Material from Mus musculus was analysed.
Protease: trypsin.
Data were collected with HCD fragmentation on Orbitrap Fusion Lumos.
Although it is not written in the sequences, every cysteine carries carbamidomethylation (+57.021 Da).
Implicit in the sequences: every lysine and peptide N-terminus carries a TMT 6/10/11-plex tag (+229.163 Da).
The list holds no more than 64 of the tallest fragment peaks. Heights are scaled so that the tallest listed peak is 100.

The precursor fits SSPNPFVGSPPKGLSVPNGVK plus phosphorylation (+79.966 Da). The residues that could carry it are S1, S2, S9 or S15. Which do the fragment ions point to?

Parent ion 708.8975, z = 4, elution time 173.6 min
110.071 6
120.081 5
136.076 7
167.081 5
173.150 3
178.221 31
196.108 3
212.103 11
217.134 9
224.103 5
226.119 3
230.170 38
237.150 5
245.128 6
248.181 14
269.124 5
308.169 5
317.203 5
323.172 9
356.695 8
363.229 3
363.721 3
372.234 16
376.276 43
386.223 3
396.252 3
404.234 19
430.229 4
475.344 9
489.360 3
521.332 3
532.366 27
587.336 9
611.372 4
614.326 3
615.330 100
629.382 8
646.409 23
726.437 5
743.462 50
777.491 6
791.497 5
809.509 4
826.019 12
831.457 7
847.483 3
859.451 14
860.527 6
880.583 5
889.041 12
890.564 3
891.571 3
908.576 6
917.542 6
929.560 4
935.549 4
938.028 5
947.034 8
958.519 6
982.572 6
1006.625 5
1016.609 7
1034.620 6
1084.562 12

The peptide is SSPNPFVGS(ph)PPKGLSVPNGVK; the site is S9. Looking at y11++ at 777.491, y12++ at 826.019 and y7 at 929.560, the match is with S9, not with S15. A fit to b2 at 404.234, b4 at 615.330 and b6 at 859.451 is obtained with S9 and not with S2. Placement on S9 fits b2 at 404.234, b4 at 615.330 and b6 at 859.451; placement on S1 does not.

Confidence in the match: secure, 99%
Peak labels:
- b4, 615.330
- y5, 743.462
- y1, 376.276
- whole tag, 230.170
- y3, 532.366
- y4, 646.409
- b2, 404.234
- y5++, 372.234
- b6, 859.451
- b9-H3PO4, 1084.562
- y14-H3PO4++, 889.041
- y12++, 826.019
- int(PN), 212.103
- int(PF-CO), 217.134
- a4, 587.336
- y2, 475.344
- y4-NH3, 629.382
- b15-H3PO4++, 947.034
- a6, 831.457
- y13-H3PO4++, 860.527
- y11++, 777.491
- b7, 958.519
- int(PF), 245.128
- y14++, 938.028
- imm F, 120.081
- y5-NH3, 726.437
- int(PNG), 269.124
- b1, 317.203
- y7, 929.560
- int(PPKGLS), 809.509
- y5-NH3++, 363.721
- b2-H2O, 386.223